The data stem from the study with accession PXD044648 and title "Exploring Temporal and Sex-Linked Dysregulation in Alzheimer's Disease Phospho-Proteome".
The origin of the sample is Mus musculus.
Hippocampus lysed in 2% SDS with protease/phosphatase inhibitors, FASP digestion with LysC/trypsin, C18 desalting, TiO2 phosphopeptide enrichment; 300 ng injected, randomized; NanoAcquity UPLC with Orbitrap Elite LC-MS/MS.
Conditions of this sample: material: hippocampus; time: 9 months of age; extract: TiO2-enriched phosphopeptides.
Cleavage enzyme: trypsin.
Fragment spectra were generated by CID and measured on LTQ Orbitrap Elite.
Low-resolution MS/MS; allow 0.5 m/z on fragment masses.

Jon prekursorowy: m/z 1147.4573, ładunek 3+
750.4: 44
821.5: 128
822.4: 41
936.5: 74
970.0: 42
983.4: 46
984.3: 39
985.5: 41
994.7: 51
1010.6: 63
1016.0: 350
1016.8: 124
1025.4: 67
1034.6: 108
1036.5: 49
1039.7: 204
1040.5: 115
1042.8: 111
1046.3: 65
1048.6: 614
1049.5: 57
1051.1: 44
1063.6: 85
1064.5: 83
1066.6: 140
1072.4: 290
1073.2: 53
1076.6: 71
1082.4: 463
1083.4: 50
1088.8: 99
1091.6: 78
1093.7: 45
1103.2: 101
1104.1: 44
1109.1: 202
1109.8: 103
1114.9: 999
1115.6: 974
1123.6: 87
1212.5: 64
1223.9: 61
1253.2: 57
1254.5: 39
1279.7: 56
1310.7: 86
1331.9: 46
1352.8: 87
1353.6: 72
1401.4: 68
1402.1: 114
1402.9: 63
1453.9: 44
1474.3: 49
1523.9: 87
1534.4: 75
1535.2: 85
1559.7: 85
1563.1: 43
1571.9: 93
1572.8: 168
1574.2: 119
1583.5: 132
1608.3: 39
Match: LLAPEDVKQS[Phospho]PDEFC[Carbamidomethyl]HS[Phospho]DFEDASQGSDTR (prob. 99%)
PTMs: phosphorylation on S10, carbamidomethylation on C15 and phosphorylation on S17
Formula: C137H208N38O60P2S
Mass error: -2.6 ppm
Intensity explained: 46%
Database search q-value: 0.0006
Species: Mus musculus
Measured neutral mass: 3439.350 Da
Fragment ions:
y7+: 750.4
y8+: 821.5
y8+ isotope: 822.4
y9+: 936.5
y16++: 970.0
y17-H3PO4++: 985.5
b9+: 994.7
y25+++ or y26-H3PO4+++: 1016.0
y17++: 1034.6
y26+++ or b17-H2O++: 1048.6
b10-H3PO4+: 1063.6
y27+++: 1072.4
y19-H3PO4++: 1091.6
prec-H3PO4+++: 1114.9
y11+: 1212.5
y20++: 1223.9
b20++: 1253.2
b21++: 1310.7
y23++: 1401.4
y25++: 1523.9
b27-H3PO4++: 1534.4
y26++: 1571.9
b27-H2O++: 1574.2
b27++: 1583.5